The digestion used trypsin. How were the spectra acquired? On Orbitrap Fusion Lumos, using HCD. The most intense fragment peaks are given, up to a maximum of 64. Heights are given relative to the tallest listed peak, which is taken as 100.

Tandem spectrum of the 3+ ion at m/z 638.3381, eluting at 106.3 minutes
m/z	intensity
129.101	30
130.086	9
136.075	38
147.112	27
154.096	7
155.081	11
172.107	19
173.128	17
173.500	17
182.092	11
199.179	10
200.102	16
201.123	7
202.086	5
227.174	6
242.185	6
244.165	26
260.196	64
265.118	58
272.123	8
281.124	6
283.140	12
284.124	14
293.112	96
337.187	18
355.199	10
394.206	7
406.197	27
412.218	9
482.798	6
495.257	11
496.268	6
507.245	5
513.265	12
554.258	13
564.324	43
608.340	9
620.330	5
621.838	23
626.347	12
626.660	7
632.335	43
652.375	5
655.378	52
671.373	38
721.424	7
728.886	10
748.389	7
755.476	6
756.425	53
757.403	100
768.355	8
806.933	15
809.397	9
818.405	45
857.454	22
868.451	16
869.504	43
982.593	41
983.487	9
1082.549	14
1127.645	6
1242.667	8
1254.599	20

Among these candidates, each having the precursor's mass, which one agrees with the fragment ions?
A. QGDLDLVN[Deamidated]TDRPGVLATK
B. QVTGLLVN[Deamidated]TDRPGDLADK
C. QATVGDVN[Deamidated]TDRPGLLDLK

C, sequence QATVGDVN[Deamidated]TDRPGLLDLK. The b and y ions that match come to 2 for A, 1 for B and 13 for C.

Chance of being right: 99%
Peak identities:
147.11  y1+
260.20  y2+
755.48  y7+
1127.65  y10+
564.32  y10++
1242.67  y11+
621.84  y11++
671.37  y12++
728.89  y13++
757.40  y14++
806.93  y15++
857.45  y16++
200.10  b2+
129.10  y1-H2O+
130.09  y1-NH3+
242.19  y2-H2O+
748.39  y14-H2O++
182.09  b2-H2O+
283.14  b3-H2O+
284.12  b3-NH3+
554.26  b6-H2O+
768.36  b8-H2O+
818.41  b16-H2O++
172.11  a2+
632.34  precursor-H2O+++
155.08  internal-PG
173.13  internal-TV-CO
199.18  internal-LL-CO
201.12  internal-TV
227.17  internal-LL
272.12  internal-VGD